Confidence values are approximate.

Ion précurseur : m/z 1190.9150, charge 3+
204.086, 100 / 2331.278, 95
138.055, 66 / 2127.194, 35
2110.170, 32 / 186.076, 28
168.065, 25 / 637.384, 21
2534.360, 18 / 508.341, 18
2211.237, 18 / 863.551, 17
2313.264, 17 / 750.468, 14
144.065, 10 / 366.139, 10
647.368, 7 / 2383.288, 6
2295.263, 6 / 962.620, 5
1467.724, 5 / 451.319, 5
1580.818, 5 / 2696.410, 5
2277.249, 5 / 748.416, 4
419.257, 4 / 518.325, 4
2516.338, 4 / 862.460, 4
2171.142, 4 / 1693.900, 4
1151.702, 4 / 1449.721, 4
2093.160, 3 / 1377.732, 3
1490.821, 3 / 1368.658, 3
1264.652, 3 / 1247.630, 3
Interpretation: unknown
Observed mass: 3569.723 Da

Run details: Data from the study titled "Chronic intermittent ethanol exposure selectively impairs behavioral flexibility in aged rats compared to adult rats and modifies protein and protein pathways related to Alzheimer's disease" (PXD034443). The specimen is from Rattus norvegicus. The sample: material: hippocampus; time: aged (70 weeks old at start); tmt mix: ethanol gavage and water gavage rats; fraction: 20. Digest: trypsin. The peptides were measured on Q Exactive HF.